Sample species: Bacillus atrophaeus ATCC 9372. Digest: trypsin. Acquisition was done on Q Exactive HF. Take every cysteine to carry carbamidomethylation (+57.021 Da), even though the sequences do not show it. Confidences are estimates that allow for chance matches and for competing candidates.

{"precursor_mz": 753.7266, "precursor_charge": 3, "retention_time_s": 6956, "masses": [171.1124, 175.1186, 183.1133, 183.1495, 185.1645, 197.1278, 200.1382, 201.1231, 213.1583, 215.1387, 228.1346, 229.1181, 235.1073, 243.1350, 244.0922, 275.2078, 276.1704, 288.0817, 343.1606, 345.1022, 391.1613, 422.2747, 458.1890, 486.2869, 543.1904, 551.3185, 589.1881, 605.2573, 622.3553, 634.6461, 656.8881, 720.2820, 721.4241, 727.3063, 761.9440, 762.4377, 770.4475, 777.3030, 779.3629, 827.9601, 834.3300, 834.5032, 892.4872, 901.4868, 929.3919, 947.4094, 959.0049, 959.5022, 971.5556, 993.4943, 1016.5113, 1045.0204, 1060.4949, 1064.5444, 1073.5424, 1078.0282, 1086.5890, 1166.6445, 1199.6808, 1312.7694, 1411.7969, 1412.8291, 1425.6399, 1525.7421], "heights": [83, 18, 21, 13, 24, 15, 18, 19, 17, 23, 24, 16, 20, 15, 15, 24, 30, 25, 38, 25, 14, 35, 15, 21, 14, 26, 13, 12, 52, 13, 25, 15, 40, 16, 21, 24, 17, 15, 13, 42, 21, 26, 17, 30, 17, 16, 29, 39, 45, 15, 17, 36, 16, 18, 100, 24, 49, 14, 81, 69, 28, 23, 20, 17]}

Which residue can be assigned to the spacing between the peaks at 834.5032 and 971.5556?
They sit 137.0524 apart, and that matches histidine (H) (residue mass 137.0589).

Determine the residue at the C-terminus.
Lysine [K].

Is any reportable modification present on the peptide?
None.

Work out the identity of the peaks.
171.1124 = b2, 185.1645 = int(VI-CO), 200.1382 = a3, 201.1231 = int(ID-CO), 213.1583 = int(VI), 228.1346 = b3, 229.1181 = int(ID), 244.0922 = int(DQ), 275.2078 = y2, 276.1704 = int(FK), 288.0817 = int(GDD), 343.1606 = b4, 345.1022 = int(GGDD), 391.1613 = int(FDQ), 422.2747 = y3, 458.1890 = b5, 486.2869 = y8²⁺, 551.3185 = y4, 605.2573 = b6, 622.3553 = y5, 656.8881 = y11²⁺, 720.2820 = b7, 721.4241 = y6, 761.9440 = y13-NH3²⁺, 770.4475 = y13²⁺, 827.9601 = y14²⁺, 834.5032 = y7, 892.4872 = y15-H2O²⁺, 901.4868 = y15²⁺, 929.3919 = b9-H2O, 947.4094 = b9, 959.0049 = y16²⁺, 959.5022 = y16²⁺ isotope, 971.5556 = y8, 1016.5113 = y17²⁺, 1045.0204 = y18²⁺, 1060.4949 = b10, 1064.5444 = y19-H2O²⁺, 1073.5424 = y19²⁺, 1086.5890 = y9, 1199.6808 = y10, 1312.7694 = y11

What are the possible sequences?
LGGDDFDQVIIDHLVAEFKK
How sure: secure, 99%

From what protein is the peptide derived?
Chaperone protein DnaK (dnaK, A0ABN3ZBE7), residues 197 to 216.

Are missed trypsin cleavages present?
1, namely after K19.